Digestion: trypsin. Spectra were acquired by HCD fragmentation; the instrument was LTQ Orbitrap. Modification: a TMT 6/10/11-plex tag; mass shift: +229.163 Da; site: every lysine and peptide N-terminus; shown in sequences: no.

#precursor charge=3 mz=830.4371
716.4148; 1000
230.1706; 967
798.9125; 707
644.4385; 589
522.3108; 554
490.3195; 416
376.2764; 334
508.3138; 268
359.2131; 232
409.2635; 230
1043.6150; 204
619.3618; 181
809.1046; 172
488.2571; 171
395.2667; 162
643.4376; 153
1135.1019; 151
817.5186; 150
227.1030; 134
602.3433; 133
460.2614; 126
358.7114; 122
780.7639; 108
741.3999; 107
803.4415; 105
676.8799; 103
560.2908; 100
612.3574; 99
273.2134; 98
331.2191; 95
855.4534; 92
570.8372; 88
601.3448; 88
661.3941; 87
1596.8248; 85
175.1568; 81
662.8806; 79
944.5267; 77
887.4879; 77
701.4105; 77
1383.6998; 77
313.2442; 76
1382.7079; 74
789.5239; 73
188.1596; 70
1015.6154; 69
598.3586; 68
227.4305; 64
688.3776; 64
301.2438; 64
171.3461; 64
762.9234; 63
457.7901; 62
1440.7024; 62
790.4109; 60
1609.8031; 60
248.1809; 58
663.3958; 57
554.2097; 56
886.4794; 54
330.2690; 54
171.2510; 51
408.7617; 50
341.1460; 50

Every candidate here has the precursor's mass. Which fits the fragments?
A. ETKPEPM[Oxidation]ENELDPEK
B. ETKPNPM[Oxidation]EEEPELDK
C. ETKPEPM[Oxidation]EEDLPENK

Best fit: C
A count of matched b and y ions gives 9 for A, 6 for B and 14 for C.

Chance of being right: 99%
Peak assignments: [(227.1030, "internal PE"), (230.1706, "intact tag"), (331.2191, "a1"), (341.1460, "internal PEN"), (358.7114, "y4^2"), (359.2131, "b1"), (376.2764, "y1"), (409.2635, "b3^2"), (457.7901, "b4^2"), (460.2614, "b2"), (490.3195, "y2"), (522.3108, "b5^2"), (570.8372, "b6^2"), (619.3618, "y3"), (716.4148, "y4"), (789.5239, "a3"), (809.1046, "p-CH4SO^3"), (817.5186, "b3"), (944.5267, "y6"), (1015.6154, "a5"), (1043.6150, "b5"), (1382.7079, "y10-CH4SO"), (1383.6998, "y10-CH4SO 13C"), (1596.8248, "b10-CH4SO")]